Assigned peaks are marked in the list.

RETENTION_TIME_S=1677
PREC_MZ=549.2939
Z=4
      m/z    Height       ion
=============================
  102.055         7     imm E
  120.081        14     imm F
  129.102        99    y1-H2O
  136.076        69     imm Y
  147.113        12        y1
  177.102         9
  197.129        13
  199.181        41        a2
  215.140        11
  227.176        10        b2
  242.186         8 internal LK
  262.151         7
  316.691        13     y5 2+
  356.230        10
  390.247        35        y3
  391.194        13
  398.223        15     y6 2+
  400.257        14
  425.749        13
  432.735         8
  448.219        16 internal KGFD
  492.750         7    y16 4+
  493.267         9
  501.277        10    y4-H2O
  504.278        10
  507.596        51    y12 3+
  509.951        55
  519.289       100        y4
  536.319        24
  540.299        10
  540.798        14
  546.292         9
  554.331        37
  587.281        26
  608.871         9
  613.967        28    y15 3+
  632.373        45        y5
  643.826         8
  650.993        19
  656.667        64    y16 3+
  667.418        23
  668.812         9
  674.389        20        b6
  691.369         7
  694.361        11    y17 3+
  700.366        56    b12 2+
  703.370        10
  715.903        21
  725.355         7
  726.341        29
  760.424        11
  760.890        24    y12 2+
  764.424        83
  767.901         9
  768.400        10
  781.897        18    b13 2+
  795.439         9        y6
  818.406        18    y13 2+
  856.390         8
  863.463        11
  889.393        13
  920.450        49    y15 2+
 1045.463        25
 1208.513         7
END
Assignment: LLKGFDIRPEDDYLESRK
Est. probability: 99%
Mods: none
Formula: C98H156N26O31
From protein: Homogentisate 12-dioxygenase (Celly_0865, F0RD10)
Measured neutral mass: 2193.146 Da
Residues whose order the peaks leave open: G4-F5, I7-D12, S16-R17

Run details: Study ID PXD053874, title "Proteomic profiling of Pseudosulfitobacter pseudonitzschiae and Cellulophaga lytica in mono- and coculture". Species listed for the study: Cellulophaga lytica and Pseudosulfitobacter pseudonitzschiae. Sample details: material: cells from agar colonies; medium: RMAR agar (1.2% agar). Protease used: trypsin. The instrument in this experiment was Orbitrap Exploris 480; ions were fragmented by HCD.